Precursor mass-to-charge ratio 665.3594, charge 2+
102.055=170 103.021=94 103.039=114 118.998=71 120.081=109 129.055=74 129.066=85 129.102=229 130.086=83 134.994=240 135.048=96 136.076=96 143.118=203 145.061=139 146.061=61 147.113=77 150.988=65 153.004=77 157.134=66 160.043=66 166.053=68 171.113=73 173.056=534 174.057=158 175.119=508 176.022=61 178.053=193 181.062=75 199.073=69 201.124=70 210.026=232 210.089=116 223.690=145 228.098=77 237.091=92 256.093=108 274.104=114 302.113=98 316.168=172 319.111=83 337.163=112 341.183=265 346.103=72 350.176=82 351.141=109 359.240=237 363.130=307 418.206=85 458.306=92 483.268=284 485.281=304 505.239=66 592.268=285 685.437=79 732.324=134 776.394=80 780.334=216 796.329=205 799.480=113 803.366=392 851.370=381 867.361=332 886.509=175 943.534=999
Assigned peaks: 102.055 [a1]; 175.119 [y1]; 199.073 [b2-H2O]; 256.093 [b3-H2O]; 274.104 [b3]; 359.240 [y3]; 458.306 [y4]; 685.437 [y6]; 799.480 [y7]; 886.509 [y8]; 943.534 [y9]
Assignment: ESGIGSNNLVAIR (99%)
Precursor error: -0.4 ppm; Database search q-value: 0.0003; Source protein: tRNA wybutosine-synthesizing protein 3 (TYW3, P53177); Protein's organism: Saccharomyces cerevisiae

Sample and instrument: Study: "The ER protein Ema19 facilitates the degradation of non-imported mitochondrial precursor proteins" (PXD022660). Organisms in this study: Chlamydomonas reinhardtii and Saccharomyces cerevisiae. Conditions of this sample: material: cell lysate; medium: full medium with 2% glucose; extract: GFP-Trap co-immunoprecipitation, on-bead tryptic digest. For digestion, trypsin was used. Tandem mass spectra were obtained on Q Exactive HF. The peak lists were processed by MaxQuant, which moves fragments of known charge to their 1+ m/z.